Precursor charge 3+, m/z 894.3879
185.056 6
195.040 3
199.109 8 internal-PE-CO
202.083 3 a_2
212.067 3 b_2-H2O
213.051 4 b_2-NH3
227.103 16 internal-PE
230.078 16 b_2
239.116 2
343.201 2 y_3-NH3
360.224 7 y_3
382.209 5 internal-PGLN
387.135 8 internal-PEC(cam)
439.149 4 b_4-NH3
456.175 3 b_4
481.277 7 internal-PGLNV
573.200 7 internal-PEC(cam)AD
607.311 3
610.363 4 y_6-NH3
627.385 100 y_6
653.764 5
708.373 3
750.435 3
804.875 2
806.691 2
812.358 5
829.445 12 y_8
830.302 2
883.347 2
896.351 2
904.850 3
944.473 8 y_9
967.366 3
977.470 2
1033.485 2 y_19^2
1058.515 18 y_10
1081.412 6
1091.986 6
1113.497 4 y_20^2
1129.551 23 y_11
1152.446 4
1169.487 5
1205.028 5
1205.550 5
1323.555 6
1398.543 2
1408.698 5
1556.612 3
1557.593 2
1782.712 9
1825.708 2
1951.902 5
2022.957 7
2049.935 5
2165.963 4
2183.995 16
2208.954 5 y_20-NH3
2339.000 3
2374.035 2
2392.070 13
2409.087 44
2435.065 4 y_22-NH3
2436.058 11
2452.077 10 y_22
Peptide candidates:
- DNPEC(cam)ADQEHNAK(carb)ANDSDPGLNVK [40%]

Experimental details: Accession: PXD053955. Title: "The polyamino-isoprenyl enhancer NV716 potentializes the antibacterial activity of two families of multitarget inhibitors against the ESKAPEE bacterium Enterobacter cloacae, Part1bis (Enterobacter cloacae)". Organism of origin: Enterobacter cloacae. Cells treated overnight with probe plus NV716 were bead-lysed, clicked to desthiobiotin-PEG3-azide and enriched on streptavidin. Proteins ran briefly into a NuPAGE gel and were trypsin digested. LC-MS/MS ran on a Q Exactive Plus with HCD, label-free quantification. Sample details: strain: ATCC 23355; material: cell lysate; extract: streptavidin enrichment of click-labelled proteins. Protease used: trypsin. Acquired on Q Exactive Plus. Charge deconvolution was applied to those fragments whose charge was readable.